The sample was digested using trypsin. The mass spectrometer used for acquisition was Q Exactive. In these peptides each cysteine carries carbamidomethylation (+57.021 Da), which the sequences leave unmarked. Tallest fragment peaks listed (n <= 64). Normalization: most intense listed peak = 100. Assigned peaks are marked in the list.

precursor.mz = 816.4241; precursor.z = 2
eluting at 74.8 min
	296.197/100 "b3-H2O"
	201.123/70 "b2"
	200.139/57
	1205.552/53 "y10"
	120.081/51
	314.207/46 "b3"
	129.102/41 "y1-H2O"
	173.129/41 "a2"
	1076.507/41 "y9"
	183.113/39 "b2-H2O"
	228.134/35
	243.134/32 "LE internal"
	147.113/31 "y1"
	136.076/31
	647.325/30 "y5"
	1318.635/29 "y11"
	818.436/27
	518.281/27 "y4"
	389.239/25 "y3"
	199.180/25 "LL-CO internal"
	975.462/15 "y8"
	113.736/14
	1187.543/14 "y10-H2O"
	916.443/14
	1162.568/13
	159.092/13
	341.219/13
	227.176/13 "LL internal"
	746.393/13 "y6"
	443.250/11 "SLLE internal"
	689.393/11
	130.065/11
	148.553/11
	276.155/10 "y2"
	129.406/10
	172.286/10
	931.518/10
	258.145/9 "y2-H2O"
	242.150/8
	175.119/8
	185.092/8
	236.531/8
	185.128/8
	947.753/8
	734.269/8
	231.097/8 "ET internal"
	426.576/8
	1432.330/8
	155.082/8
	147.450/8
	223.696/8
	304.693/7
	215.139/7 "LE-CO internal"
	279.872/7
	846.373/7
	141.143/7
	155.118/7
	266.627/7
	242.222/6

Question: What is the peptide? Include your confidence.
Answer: ISLLETNDVEELEK (secure, 99%)

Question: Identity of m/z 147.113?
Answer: At m/z 147.113: y1, corresponding to the last residue (K), charge 1+.

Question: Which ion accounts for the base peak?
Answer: Assignment for m/z 296.197: b3-H2O, i.e. the first 3 residues (ISL), charge 1+ after loss of water.

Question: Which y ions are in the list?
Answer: y1, y2, y3, y4, y5, y6, y8, y9, y10 and y11.